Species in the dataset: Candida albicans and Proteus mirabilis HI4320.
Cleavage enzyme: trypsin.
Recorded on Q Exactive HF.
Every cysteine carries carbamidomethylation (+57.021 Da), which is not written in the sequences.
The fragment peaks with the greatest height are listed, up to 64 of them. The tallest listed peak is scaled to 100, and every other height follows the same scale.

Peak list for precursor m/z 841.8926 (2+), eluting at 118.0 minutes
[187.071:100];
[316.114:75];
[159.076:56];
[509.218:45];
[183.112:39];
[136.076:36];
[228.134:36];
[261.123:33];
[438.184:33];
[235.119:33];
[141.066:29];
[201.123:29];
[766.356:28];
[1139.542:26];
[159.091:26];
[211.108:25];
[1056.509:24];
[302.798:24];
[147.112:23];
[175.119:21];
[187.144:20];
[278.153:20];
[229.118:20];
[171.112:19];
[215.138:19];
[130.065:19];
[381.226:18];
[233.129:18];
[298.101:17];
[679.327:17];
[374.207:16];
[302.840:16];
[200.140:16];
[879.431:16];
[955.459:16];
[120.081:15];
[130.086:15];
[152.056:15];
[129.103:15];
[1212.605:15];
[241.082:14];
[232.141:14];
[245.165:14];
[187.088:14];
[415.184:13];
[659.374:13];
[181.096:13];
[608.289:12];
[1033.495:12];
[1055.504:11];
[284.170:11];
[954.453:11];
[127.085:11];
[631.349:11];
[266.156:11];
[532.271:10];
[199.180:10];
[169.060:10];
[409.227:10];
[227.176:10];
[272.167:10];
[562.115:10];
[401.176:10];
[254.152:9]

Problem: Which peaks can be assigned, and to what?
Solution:
| m/z | ion |
|---|---|
| 129.103 | y1-H2O |
| 130.086 | y1-NH3 |
| 136.076 | imm Y |
| 147.112 | y1 |
| 159.076 | a2 |
| 169.060 | b2-H2O |
| 171.112 | internal AV |
| 183.112 | internal LS-H2O |
| 187.071 | b2 |
| 201.123 | internal LS |
| 211.108 | internal EV-H2O |
| 229.118 | internal EV |
| 261.123 | y2-NH3 |
| 278.153 | y2 |
| 298.101 | b3-H2O |
| 316.114 | b3 |
| 374.207 | internal PYL |
| 415.184 | b4 |
| 438.184 | y3 |
| 509.218 | y4 |
| 608.289 | y5 |
| 679.327 | y6 |
| 766.356 | y7 |
| 879.431 | y8 |
| 1139.542 | y10 |

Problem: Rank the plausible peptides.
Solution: GEEVEPYLSAVACMK (99%)